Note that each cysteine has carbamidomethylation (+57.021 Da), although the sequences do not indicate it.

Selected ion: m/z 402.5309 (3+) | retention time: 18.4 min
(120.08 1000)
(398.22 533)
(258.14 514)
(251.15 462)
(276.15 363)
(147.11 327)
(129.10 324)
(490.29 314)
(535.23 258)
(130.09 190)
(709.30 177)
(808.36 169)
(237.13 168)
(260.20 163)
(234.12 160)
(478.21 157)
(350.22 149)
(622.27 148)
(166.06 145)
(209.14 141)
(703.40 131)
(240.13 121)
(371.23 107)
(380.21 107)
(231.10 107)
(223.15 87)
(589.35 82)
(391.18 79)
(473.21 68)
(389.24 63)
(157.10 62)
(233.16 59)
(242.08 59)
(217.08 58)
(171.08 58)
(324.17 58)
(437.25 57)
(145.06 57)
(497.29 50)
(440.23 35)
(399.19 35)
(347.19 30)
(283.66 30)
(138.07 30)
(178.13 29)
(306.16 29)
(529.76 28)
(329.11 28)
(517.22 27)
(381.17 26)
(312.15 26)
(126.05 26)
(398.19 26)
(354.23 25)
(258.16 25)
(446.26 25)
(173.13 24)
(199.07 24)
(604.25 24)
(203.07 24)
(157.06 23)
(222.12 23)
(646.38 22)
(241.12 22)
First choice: FLHVSSGSDEK
Certainty: very strong
Monoisotopic mass: 1204.5724 Da
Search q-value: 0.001
Protein: Dolichyl-diphosphooligosaccharide--protein glycosyltransferase subunit 1 (OST1, P41543)
Organism: Saccharomyces cerevisiae
Observed mass: 1204.571 Da
Cleavage: one end was not made by the enzyme
Order taken from the database: none
Labelled peaks: imm. F = 120.08, y1-H2O = 129.10, y1-NH3 = 130.09, internal SG = 145.06, y1 = 147.11, internal SD = 203.07, internal HV-CO = 209.14, internal LH-CO = 223.15, y4-NH3++ = 231.10, a2 = 233.16, internal HV = 237.13, internal LH = 251.15, y2-H2O = 258.14, y2 = 276.15, b5-H2O++ = 283.66, internal HVS-H2O = 306.16, internal HVS = 324.17, internal LHV = 350.22, b3-H2O = 380.21, y3 = 391.18, b3 = 398.22, internal LHVS = 437.25, y9++ = 473.21, y4 = 478.21, b4 = 497.29, y5-H2O = 517.22, y10++ = 529.76, y5 = 535.23, y6-H2O = 604.25, y6 = 622.27, y7 = 709.30, y8 = 808.36

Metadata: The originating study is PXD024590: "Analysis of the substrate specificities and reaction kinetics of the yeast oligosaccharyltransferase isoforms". The biological source of the sample is Saccharomyces cerevisiae. Immunopurified OST complexes (Ost4-1D4 tag) digested by FASP with trypsin; for site occupancy, peptides deglycosylated with EndoH; C18 ZipTip desalting; nanoLC C18 on Q Exactive, HCD data-dependent MS/MS (400–2000 m/z for occupancy, 800–2000 m/z for glycoprofiling). Proteins were cut into peptides with trypsin. Mass spectrometer: Q Exactive. Fragmentation method: HCD.